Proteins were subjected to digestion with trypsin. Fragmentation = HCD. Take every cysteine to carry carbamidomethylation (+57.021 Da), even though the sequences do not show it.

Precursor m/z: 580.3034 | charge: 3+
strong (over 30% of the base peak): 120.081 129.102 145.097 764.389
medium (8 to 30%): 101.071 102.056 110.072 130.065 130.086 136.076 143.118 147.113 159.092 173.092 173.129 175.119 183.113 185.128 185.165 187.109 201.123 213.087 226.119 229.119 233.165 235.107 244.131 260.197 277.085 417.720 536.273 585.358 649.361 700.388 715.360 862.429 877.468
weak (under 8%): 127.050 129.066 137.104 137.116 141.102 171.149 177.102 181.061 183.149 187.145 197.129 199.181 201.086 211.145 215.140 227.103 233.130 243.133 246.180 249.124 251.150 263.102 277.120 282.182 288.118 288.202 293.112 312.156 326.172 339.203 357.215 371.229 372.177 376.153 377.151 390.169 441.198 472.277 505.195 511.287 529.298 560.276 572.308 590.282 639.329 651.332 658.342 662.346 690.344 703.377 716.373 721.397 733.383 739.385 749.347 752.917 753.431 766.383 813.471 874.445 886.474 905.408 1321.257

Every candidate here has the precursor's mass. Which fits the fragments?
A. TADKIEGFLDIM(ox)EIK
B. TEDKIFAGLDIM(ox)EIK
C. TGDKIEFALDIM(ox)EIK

A, i.e. TADKIEGFLDIM(ox)EIK. b and y ions with a match: 13 for A, 7 for B and 7 for C.

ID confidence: near certain
Fragment assignments:
immonium E	102.056
immonium F	120.081
y1-H2O+	129.102
y1-NH3+	130.086
a2+	145.097
y1+	147.113
b2+	173.092
y2+	260.197
b3+	288.118
int(DKI)	357.215
y3-H2O+	371.229
int(DIM(ox))	376.153
int(IM(ox)E)	390.169
y4-CH4SO+	472.277
int(DIM(ox)E)	505.195
b5-H2O+	511.287
b5+	529.298
y4+	536.273
y5-CH4SO+	585.358
y5+	649.361
b6+	658.342
y11++	662.346
y6-CH4SO+	700.388
b7+	715.360
y6+	764.389
y7-CH4SO+	813.471
b8+	862.429
y7+	877.468